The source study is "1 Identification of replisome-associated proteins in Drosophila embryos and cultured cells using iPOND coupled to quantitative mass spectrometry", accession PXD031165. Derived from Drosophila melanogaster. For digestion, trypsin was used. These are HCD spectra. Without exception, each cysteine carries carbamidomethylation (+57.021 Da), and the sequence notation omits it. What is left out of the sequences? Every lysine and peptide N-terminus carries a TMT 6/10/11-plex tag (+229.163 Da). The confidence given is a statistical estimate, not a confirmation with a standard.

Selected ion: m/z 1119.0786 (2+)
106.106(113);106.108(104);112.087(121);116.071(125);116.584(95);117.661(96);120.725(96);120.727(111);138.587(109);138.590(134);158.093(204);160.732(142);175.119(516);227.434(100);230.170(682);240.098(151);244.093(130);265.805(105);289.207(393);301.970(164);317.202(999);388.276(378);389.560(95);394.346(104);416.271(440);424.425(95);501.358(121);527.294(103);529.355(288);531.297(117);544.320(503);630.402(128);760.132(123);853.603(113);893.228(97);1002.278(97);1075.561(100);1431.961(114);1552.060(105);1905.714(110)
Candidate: SVLTTEQDSTISSDQQLR - strong
PTMs: only the fixed ones; Elemental formula: C89[13C]4H158N25[15N]O37; Calculated mass: 2236.1386 Da; Bond coverage: 6 of 17; Protein: DNA polymerase alpha catalytic subunit (PolA1, P26019); Precursor neutral mass: 2236.143 Da
Fragment annotation: 112.09 imm R-NH3 | 158.09 y_1-NH3 | 175.12 y_1 | 230.17 cleaved tag | 244.09 int QD | 289.21 a_1 | 317.20 b_1 | 388.28 a_2 | 416.27 b_2 | 501.36 a_3 | 527.29 y_4-NH3 | 529.36 b_3 | 544.32 y_4 | 630.40 b_4